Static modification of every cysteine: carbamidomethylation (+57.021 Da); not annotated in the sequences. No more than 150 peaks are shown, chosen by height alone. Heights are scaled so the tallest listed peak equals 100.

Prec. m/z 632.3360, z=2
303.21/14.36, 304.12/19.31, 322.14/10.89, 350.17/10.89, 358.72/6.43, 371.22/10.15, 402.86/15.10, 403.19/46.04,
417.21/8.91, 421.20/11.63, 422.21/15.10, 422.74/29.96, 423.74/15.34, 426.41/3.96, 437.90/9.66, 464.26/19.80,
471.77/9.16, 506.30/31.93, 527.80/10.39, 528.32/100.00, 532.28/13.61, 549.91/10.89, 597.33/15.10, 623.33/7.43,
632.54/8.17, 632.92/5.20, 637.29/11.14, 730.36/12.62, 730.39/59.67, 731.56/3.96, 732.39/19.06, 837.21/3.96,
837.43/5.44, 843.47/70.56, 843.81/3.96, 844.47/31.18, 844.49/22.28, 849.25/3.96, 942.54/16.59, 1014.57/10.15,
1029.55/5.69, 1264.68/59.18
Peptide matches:
  AYSVLSDPQKR | very strong
Precursor mass error: -3.5 ppm; Bonds covered: 6 of 10; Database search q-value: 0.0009; Species: Caulobacter vibrioides; Specificity: one end was not made by the enzyme
Interpreted peaks:
303.21 y2
528.32 y4
730.39 y6
843.47 y7
942.54 y8
471.77 y8++
1029.55 y9
322.14 b3
421.20 b4
304.12 b3-H2O
403.19 b4-H2O
623.33 parent-H2O++
844.47 y7 iso1

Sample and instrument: The origin of the sample is Caulobacter vibrioides NA1000. Conditions of this sample: strain: NA1000; medium: PYE. The peptides result from digestion with trypsin. Mass spectrometer: timsTOF Pro.